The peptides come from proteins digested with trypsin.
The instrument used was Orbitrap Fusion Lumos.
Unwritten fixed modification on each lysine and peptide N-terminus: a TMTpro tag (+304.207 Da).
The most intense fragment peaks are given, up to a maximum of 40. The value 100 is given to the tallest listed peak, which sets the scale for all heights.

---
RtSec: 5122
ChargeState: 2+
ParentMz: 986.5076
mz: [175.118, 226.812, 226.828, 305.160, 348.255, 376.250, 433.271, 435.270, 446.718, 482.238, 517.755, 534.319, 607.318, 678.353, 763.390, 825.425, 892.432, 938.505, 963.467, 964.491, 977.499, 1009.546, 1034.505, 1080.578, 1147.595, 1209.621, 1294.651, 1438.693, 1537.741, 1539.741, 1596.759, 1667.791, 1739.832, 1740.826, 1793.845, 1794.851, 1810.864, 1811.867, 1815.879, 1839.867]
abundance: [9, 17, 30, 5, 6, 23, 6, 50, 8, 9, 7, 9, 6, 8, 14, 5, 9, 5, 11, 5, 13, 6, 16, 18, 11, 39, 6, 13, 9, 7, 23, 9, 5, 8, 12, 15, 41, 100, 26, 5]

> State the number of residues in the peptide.
A total of 17 residues.

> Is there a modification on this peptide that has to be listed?
None.

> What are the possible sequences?
1) AGTGGDEAALFAGDLFR (99%)

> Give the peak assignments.
175.118 = y1 | 305.160 = y2-NH3 | 348.255 = a1 | 376.250 = b1 | 433.271 = b2 | 435.270 = y3 | 534.319 = b3 | 607.318 = y5 | 678.353 = y6 | 763.390 = b6 | 825.425 = y7 | 892.432 = b7 | 938.505 = y8 | 963.467 = b8 | 977.499 = precursor-H2O++ | 1009.546 = y9 | 1034.505 = b9 | 1080.578 = y10 | 1147.595 = b10 | 1209.621 = y11 | 1294.651 = b11 | 1438.693 = y14 | 1537.741 = b14 | 1539.741 = y15 | 1596.759 = y16